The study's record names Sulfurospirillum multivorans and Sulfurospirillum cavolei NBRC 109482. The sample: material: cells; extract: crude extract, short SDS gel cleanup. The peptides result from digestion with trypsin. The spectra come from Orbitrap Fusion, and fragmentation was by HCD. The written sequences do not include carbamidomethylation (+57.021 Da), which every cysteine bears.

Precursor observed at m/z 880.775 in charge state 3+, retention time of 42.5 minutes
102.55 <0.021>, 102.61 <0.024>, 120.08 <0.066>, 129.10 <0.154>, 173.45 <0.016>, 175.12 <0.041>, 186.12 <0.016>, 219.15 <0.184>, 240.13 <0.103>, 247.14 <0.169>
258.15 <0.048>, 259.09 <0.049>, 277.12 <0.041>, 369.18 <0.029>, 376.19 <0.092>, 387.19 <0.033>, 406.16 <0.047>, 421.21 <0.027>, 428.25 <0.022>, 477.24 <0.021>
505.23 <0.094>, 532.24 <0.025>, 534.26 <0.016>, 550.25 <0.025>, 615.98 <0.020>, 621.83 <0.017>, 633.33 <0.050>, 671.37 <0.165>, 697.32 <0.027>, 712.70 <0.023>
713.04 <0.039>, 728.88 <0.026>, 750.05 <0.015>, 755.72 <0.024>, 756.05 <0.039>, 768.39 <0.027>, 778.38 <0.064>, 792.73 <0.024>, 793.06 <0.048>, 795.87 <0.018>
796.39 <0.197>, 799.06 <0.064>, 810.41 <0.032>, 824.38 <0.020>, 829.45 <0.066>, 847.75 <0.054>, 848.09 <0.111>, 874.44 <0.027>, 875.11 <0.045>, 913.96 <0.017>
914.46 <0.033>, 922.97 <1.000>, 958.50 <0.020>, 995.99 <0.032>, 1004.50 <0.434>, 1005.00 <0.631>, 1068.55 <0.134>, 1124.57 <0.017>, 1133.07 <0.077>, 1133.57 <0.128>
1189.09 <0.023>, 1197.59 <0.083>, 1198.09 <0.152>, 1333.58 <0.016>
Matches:
#1 VFEEKYPQYDVQREPSGSIAAAR (0.99)
PTMs: none | Calculated mass: 2639.2980 Da | Backbone bonds with an ion: 15 of 22 | Residues whose order the peaks leave open: Q12-R13, P15-A21
Fragment matches: 175.12 is y1, 829.45 is y9, 958.50 is y10, 621.83 is y12++, 671.37 is y13++, 728.88 is y14++, 810.41 is y15++, 874.44 is y16++, 922.97 is y17++, 1004.50 is y18++, 1068.55 is y19++, 1133.07 is y20++, 755.72 is y20+++, 1197.59 is y21++, 847.75 is y22+++, 247.14 is b2, 376.19 is b3, 505.23 is b4, 633.33 is b5, 796.39 is b6, 1198.09 is b21++, 913.96 is y17-H2O++, 914.46 is y17-NH3++, 995.99 is y18-NH3++, 1124.57 is y20-NH3++, 778.38 is b6-H2O, 1189.09 is b21-H2O++, 219.15 is a2, 477.24 is a4, 768.39 is a6, 875.11 is prec-NH3+++, 240.13 is internal EK-H2O, 258.15 is internal EK, 259.09 is internal EE, 277.12 is internal FE, 369.18 is internal EEK-H2O, 387.19 is internal EEK, 406.16 is internal FEE, 421.21 is internal EKY, 534.26 is internal FEEK, 550.25 is internal EEKY, 120.08 is imm(F), 756.05 is y20+++ M+1, 848.09 is y22+++ M+1, 1005.00 is y18++ M+1, 1133.57 is y20++ M+1